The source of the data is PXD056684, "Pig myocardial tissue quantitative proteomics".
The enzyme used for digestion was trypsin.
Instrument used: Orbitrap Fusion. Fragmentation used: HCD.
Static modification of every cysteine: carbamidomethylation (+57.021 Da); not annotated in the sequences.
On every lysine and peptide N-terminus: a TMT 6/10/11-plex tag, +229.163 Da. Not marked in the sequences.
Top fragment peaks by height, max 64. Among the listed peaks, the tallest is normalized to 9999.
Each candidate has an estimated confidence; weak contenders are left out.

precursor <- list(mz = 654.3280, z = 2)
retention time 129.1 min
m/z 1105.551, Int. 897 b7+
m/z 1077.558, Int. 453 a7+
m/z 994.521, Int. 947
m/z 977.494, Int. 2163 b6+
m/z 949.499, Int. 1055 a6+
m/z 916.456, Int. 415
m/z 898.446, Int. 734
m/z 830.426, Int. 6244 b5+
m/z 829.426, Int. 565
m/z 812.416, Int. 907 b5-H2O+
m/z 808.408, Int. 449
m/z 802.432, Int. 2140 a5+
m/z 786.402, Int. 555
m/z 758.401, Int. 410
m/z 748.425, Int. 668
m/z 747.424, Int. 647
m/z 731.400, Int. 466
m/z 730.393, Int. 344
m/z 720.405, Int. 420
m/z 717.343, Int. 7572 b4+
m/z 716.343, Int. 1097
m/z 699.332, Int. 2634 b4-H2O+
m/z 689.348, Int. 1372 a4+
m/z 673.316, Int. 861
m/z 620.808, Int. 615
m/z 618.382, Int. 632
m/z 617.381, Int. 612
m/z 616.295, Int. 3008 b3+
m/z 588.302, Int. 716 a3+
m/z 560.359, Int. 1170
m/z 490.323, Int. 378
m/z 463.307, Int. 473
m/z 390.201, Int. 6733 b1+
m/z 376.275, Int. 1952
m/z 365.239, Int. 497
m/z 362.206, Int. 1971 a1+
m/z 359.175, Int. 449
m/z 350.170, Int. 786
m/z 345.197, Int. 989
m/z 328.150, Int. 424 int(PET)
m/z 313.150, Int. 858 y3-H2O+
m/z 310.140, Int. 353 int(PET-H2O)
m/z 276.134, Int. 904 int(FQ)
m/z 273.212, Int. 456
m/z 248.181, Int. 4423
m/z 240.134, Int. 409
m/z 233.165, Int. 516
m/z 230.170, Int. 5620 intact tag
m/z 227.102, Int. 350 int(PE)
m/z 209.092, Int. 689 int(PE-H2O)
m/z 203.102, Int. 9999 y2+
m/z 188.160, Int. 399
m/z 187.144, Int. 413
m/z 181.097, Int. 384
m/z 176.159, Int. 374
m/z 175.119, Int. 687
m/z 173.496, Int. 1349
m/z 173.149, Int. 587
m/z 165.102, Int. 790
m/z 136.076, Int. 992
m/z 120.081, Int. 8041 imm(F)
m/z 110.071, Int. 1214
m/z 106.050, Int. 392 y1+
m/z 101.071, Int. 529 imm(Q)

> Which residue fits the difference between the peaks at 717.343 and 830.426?
Measured gap 113.083 versus residue mass 113.084: a match to leucine or isoleucine (L/I).

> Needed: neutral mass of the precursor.
From (m/z − 1.00728) × 2 we get 1306.641 Da.

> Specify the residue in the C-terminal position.
Serine, S.

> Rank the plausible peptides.
CPETLFQPS
Confidence: confident

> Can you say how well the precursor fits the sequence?
Referenced to the computed m/z of 654.3288, the error is -1.2 ppm.

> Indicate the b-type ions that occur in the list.
b1, b3, b4, b5, b6 and b7.

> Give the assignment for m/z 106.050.
m/z 106.050 is y1+: the last residue (S), charge 1+.

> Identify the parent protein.
Actin, alpha skeletal muscle (ACTA1, P68137), residues 259 to 267; the same sequence is also encoded elsewhere (other genes: 16).